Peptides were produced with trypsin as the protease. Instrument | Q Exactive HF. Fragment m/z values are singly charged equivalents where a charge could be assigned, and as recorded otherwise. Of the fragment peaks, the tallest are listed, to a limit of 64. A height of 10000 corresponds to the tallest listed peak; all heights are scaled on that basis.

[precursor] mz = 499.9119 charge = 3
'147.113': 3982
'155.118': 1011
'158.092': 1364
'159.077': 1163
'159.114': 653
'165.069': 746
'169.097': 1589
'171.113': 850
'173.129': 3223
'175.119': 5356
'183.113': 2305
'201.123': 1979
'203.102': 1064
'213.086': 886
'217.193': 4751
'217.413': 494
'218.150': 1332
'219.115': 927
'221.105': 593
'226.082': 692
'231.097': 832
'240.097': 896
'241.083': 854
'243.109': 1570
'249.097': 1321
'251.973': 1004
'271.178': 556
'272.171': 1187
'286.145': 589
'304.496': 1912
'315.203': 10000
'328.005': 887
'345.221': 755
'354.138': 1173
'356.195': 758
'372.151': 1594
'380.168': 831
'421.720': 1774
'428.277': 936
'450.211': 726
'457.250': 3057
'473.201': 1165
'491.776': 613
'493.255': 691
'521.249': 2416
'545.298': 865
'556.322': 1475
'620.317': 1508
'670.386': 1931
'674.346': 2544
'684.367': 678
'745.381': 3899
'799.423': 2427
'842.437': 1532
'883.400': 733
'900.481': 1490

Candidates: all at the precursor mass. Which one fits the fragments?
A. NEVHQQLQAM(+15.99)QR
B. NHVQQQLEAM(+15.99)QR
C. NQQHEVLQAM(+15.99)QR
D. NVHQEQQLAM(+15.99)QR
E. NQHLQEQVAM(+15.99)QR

E, that is, NQHLQEQVAM(+15.99)QR. Matches among the b and y ions: 3 for A, 3 for B, 4 for C, 3 for D and 7 for E.

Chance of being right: 0.99
Matched peaks:
158.092 y1-NH3
175.119 y1
226.082 b2-NH3
243.109 b2
380.168 b3
450.211 y3
457.250 y4-CH4SO
493.255 b4
521.249 y4
556.322 y5-CH4SO
620.317 y5